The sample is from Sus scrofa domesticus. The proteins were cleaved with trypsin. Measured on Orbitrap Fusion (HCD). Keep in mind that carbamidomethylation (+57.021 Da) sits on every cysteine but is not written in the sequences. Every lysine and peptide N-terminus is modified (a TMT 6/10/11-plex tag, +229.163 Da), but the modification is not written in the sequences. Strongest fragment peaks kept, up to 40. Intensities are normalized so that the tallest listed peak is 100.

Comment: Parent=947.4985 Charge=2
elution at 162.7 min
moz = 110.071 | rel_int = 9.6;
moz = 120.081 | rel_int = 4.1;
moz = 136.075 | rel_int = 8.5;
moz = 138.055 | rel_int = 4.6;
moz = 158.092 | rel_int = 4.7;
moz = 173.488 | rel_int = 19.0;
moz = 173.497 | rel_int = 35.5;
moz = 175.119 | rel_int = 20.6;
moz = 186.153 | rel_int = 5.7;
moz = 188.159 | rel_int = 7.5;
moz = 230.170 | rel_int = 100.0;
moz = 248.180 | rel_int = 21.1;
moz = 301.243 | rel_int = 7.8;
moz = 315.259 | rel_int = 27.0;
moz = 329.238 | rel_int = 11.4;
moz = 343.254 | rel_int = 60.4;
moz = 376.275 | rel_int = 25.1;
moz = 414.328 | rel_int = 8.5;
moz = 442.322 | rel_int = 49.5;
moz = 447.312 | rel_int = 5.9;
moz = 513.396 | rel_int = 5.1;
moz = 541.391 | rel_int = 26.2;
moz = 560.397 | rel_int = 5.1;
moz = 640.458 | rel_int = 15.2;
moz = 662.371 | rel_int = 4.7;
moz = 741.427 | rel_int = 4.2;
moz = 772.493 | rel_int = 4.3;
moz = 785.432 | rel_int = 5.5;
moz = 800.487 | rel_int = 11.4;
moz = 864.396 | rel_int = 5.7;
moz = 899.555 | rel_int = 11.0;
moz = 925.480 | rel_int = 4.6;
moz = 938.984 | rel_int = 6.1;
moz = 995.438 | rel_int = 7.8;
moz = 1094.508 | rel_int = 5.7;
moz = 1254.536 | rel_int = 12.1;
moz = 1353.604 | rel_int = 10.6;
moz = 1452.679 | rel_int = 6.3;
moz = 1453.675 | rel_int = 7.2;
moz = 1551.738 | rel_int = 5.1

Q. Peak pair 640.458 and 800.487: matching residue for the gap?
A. The spacing of 160.029 matches cysteine (C) with carbamidomethylation, whose residue mass is 160.031.

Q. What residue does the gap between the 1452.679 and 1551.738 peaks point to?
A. Gap 99.059: valine (V), residue mass 99.068.

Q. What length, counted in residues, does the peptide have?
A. Its length is 14 residues.

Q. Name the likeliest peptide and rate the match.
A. LVVVCVMNNVTCTR
Assignment confidence: very strong
Could also be: none in contention

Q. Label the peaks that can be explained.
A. {"y_1-NH3": 158.092, "y_1": 175.119, "whole tag": 230.170, "a_1": 315.259, "b_1": 343.254, "a_2": 414.328, "b_2": 442.322, "a_3": 513.396, "b_3": 541.391, "b_4": 640.458, "a_5": 772.493, "b_5": 800.487, "y_7": 864.396, "b_6": 899.555, "precursor-NH3^2": 938.984, "y_8": 995.438, "y_9": 1094.508, "y_10": 1254.536, "y_11": 1353.604, "y_12": 1452.679, "y_12 iso1": 1453.675, "y_13": 1551.738}